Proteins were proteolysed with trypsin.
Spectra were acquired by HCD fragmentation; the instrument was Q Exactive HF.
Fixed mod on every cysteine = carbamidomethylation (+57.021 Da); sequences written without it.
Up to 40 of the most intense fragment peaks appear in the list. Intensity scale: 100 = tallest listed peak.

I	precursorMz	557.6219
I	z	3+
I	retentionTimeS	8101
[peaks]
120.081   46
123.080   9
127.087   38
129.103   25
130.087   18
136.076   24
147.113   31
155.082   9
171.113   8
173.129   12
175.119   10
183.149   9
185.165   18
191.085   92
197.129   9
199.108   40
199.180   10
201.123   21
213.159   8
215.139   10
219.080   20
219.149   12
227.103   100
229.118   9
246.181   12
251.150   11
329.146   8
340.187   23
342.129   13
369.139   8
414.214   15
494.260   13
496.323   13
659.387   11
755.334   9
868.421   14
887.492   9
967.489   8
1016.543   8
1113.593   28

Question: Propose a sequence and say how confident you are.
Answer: M[Oxidation]APELPEDLYHLVK 98%

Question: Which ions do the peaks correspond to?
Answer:
- 129.103: y1-H2O
- 130.087: y1-NH3
- 136.076: immonium Y
- 147.113: y1
- 155.082: b2-CH4SO
- 191.085: a2
- 219.080: b2
- 246.181: y2
- 340.187: internal PEL
- 342.129: internal PED
- 414.214: internal LYH
- 494.260: b5-CH4SO
- 496.323: y4
- 659.387: y5
- 755.334: internal PEDLYH
- 887.492: y7
- 1016.543: y8
- 1113.593: y9

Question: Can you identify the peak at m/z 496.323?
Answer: The signal at m/z 496.323 is annotated y4: the last 4 residues (HLVK), charge 1+.

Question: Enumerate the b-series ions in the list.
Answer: b2.

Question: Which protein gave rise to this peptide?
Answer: Small ribosomal subunit protein uS15 (rps-13, P51404, Caenorhabditis elegans), residues 80 to 93.